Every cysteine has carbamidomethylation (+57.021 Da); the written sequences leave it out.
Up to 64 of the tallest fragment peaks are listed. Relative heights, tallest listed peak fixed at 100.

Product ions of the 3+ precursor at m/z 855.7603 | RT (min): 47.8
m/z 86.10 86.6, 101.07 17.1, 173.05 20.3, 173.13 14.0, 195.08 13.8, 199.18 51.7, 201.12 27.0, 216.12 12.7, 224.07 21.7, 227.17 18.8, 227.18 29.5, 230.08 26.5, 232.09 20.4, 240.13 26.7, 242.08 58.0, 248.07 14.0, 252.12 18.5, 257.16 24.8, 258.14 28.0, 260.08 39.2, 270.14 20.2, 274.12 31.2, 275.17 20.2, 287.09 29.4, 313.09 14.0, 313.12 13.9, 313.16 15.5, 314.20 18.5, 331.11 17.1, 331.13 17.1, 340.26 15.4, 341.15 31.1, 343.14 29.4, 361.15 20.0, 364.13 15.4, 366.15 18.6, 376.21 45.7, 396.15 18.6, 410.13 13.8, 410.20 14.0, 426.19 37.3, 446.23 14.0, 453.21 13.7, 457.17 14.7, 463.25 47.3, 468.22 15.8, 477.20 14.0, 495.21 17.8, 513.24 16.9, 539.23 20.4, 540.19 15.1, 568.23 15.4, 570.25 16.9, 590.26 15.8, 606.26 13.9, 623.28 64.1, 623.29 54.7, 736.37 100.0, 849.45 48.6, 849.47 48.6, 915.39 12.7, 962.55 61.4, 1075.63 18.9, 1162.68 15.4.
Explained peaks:
  623.29 y5
  736.37 y6 +L
  849.47 y7 +I
  962.55 y8 +I
  1075.63 y9 +I
  1162.68 y10 +S
  173.05 b2 +DG
  260.08 b3 +S
  606.26 y5-NH3
  242.08 b3-H2O
  341.15 b4-H2O
  513.24 b6-H2O
  570.25 b7-H2O
  915.39 b11-H2O
  232.09 a3
  240.13 internal SGI-H2O
  258.14 internal SGI
  287.09 internal NDG
  314.20 internal SII
  343.14 internal LCS-H2O
  361.15 internal LCS
  477.20 internal CSTK
  86.10 imm. L/I
Best candidate: DGSVTAGNSSGINDGASIIILCSTKK
Estimated confidence: 90%
Alternatives: none in contention
Modifications: only the fixed ones
Molecular formula: C105H181N31O41S
Monoisotopic mass: 2564.2752 Da
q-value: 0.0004
Measured neutral mass: 2564.259 Da
Stretches of unproven order: D1-G2, V4-A16, C22-K26

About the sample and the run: Sample conditions: organism: Helicobacter pylori. Digestion protease: trypsin.